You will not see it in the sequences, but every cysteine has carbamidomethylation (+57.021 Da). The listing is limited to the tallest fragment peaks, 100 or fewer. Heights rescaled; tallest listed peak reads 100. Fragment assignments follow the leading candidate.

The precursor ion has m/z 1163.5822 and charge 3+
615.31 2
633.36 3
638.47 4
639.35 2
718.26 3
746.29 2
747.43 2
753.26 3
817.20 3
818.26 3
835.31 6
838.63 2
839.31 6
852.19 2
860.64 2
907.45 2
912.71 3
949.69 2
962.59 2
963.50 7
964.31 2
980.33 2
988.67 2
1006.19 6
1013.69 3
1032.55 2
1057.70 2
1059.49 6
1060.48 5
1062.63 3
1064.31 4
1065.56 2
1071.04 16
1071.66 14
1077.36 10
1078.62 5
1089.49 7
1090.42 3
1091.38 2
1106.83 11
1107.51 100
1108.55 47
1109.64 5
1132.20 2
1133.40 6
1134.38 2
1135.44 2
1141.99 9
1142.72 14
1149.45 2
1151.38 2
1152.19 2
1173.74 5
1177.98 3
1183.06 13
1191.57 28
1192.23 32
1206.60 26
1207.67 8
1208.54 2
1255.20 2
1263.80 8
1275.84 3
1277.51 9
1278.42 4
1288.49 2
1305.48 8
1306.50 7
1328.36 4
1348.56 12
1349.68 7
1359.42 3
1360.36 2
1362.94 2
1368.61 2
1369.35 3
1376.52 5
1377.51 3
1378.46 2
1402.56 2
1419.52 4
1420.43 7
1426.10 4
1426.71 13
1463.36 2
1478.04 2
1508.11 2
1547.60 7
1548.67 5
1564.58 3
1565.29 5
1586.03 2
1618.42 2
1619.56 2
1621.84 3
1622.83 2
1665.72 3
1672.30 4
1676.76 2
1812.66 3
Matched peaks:
753.26: y6
1107.51: y10
1277.51: y12
1348.56: y13
1665.72: y16
1263.80: y24++
1077.36: b10
1376.52: b13
1676.76: b16
1071.04: b20++
1106.83: b21++
1141.99: b22++
1191.57: b23++
1426.10: b28++
1089.49: y10-H2O
1059.49: b10-H2O
1183.06: b23-NH3++ or b23-H2O++
1206.60: y11 or y23++
1108.55: y10 13C
1278.42: y12 13C
1349.68: y13 13C
1377.51: b13 13C
Best hit: GYVSEDLAKNPTTGKDFTTDAAVPSAVDYNLTK
Probability: 99%
Theoretical neutral mass: 3487.6995 Da
Backbone bonds with an ion: 11 of 32
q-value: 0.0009
Protein match: Oligopeptide ABC transporter, substrate binding protein (oppA, F9UN51)
Protein positions: 340-372
Species: Lactiplantibacillus plantarum

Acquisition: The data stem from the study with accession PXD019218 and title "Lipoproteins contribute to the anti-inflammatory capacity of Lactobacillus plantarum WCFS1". Sampled organism(s): Lactiplantibacillus plantarum WCFS1. The sample: strain: WCFS1; material: culture supernatant proteins; medium: chemically defined medium; extract: TCA precipitation, SDS-PAGE gel slices; genotype: lgt deletion mutant; fraction: gel slice 5. Cleavage enzyme: trypsin. How were the spectra acquired? On LTQ Orbitrap, using CID. The fragment scans are low resolution (about ±0.5 m/z).